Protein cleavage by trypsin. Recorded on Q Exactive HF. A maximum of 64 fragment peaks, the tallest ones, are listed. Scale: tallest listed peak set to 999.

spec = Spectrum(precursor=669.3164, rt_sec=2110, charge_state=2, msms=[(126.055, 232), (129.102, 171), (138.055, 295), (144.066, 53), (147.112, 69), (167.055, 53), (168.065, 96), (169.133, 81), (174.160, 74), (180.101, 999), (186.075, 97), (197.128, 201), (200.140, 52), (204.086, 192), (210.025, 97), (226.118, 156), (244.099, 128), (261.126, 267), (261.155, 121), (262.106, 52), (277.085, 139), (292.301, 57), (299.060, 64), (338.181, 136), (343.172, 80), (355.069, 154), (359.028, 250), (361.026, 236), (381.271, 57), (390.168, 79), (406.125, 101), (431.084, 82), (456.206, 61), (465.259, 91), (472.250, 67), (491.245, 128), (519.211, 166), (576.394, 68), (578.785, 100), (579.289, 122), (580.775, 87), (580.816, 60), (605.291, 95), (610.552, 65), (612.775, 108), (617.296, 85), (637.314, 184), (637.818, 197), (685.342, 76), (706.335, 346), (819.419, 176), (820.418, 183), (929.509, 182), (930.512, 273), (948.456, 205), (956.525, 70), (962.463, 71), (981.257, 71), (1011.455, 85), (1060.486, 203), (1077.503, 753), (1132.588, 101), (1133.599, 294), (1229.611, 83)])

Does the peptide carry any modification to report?
Yes, namely oxidation on M2.

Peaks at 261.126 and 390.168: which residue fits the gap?
It works out to 129.042, which fits glutamate (E) (residue mass 129.043).

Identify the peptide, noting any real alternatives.
#1 LM[Oxidation]EELTNTENK [99%]

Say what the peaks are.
{"y1-H2O": 129.102, "y1": 147.112, "b2-CH4SO": 197.128, "b2": 261.126, "y2": 261.155, "b3": 390.168, "M[Oxidation]EE internal": 406.125, "y4": 491.245, "b4": 519.211, "y10-CH4SO(2+)": 580.775, "y5": 605.291, "y10(2+)": 612.775, "precursor-CH4SO(2+)": 637.314, "precursor-CH4SO(2+) M+1": 637.818, "y6": 706.335, "y7": 819.419, "y7 M+1": 820.418, "y8": 948.456, "y9": 1077.503}

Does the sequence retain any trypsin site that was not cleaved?
No missed sites.

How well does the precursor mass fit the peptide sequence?
m/z calculated: 669.3163. Resulting error: +0.1 ppm.

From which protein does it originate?
LemA family protein (OOJ94_11155, A0A8B4YPF5, Lactiplantibacillus pentosus), residues 121 to 131 (shared; other genes: 3).